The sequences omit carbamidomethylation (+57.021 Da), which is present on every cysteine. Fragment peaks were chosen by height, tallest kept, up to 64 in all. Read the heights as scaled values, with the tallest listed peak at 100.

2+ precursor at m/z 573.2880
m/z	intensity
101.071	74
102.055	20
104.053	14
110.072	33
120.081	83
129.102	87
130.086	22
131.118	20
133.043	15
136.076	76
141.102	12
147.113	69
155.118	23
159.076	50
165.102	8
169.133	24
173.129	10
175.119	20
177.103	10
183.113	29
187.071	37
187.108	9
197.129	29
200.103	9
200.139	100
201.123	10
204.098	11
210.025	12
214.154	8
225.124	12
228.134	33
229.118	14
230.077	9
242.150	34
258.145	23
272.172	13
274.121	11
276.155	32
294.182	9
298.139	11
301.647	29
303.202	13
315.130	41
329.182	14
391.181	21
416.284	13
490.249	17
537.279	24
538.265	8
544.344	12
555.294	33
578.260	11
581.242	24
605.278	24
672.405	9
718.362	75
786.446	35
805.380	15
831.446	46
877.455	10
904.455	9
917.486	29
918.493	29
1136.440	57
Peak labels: 101.07: immonium Q | 102.06: immonium E | 129.10: y1-H2O | 130.09: y1-NH3 | 147.11: y1 | 159.08: a2 | 187.07: b2 | 258.15: y2-H2O | 276.16: y2 | 315.13: b3 | 391.18: y3 | 490.25: y4 | 605.28: y5 | 718.36: y6 | 831.45: y7
Peptide call: DAQIIDVDEK
ID confidence: 0.99
Other contenders: none found
Modifications: none
Chemical formula: C48H80N12O20
Monoisotopic mass: 1144.5612 Da
Bond coverage: 8 of 9
Measured neutral mass: 1144.561 Da
Cleavage: one end was not made by the enzyme
Order not fixed by the main ion series: D1-A2

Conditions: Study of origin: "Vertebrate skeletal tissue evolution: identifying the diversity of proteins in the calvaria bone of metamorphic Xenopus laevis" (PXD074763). Derived from Xenopus laevis. Experimental condition: material: calvaria bone (frontoparietal); time: stage NF60 (metamorphic tadpole). The sample was digested using trypsin. Data were collected on Q Exactive HF-X. Multiply charged fragments may be listed at their singly charged m/z, since the data were charge-deconvoluted.